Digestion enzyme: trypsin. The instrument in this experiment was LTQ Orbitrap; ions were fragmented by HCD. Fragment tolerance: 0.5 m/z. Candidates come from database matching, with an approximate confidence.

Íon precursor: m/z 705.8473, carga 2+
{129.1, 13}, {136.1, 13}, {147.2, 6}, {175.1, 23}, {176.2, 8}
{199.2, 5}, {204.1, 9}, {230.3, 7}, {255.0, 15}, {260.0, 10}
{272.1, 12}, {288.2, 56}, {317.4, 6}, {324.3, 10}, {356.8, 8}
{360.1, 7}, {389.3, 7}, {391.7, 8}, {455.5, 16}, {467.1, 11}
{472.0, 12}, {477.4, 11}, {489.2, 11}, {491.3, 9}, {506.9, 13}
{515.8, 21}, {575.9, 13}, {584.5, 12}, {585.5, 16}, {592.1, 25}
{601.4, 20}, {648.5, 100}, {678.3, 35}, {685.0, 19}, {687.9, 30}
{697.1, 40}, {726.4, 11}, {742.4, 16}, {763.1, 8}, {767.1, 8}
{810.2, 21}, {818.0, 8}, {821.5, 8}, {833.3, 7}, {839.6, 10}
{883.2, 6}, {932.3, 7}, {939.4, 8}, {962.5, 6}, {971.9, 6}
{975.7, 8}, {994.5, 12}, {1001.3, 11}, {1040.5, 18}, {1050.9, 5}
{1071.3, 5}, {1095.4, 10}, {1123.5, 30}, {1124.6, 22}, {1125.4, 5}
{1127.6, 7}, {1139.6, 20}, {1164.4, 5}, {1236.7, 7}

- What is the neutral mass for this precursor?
  The neutral mass is 1409.680 Da, from (m/z − 1.00728) × 2.

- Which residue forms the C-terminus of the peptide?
  Arginine (R).

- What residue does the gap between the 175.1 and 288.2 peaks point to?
  A residue mass of 113.1, that of leucine or isoleucine (L/I), matches the observed gap of 113.1.

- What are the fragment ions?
  - y1 +R, 175.1
- y2 +L, 288.2
- y5++ +TEE, 324.3
- y7 +EY, 939.4
- y8 +T, 1040.5
- y9 +V, 1139.6
- y10++ +R, 648.5
- b2 +DR, 272.1
- b5 +VTE, 601.4
- b8 +YTE, 994.5
- b9 +E, 1123.5
- b10 +L, 1236.7
- b2-NH3, 255.0
- prec-H2O++, 697.1
- imm Y, 136.1
- b9 isotope, 1124.6

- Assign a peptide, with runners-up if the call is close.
  DRVTEYTEELR, 99%

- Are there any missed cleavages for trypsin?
  Missed cleavage count: 1; located after R2.

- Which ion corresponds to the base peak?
  mz=648.5; ion=y10++; description=the last 10 residues (RVTEYTEELR), charge 2+

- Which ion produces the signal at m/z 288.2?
  The ion at m/z 288.2 is y2, corresponding to the last 2 residues (LR), charge 1+.

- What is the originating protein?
  Apolipoprotein Ea (apoea, Q503V2), residues 117 to 127.